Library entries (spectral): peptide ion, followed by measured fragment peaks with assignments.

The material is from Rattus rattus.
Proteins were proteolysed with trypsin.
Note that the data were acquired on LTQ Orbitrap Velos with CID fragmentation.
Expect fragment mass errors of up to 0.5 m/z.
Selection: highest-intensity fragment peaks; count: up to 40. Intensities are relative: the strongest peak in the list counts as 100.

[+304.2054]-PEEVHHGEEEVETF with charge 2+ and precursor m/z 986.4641
mz 660.36 intens 19 "b(3)"
mz 674.75 intens 16
mz 681.30 intens 6
mz 730.67 intens 6
mz 739.53 intens 59 "b(10) 2+"
mz 759.52 intens 28 "b(4)"
mz 760.44 intens 8 "b(4) isotope"
mz 774.75 intens 14
mz 775.54 intens 7
mz 788.89 intens 30 "b(11) 2+"
mz 789.58 intens 19
mz 811.48 intens 6
mz 844.35 intens 8
mz 845.05 intens 6
mz 853.54 intens 100 "b(12) 2+"
mz 868.51 intens 11 "a(5)"
mz 873.29 intens 8
mz 877.64 intens 6
mz 881.93 intens 8
mz 895.09 intens 57 "b(13)-H2O 2+"
mz 896.48 intens 45 "b(5)"
mz 897.56 intens 11 "b(5) isotope"
mz 904.12 intens 26 "b(13) 2+"
mz 940.17 intens 6
mz 1005.62 intens 10 "a(6)"
mz 1033.51 intens 27 "b(6)"
mz 1058.59 intens 6 "y(9)-H2O"
mz 1076.52 intens 17 "y(9)"
mz 1077.38 intens 10 "y(9) isotope"
mz 1173.57 intens 7
mz 1213.64 intens 13 "y(10)"
mz 1214.62 intens 7 "y(10) isotope"
mz 1219.66 intens 9 "b(8)"
mz 1220.65 intens 6 "b(8) isotope"
mz 1272.57 intens 6
mz 1348.67 intens 7 "b(9)"
mz 1401.49 intens 10
mz 1402.63 intens 6
mz 1667.69 intens 33
mz 1668.59 intens 21
ID confidence: near certain, 99%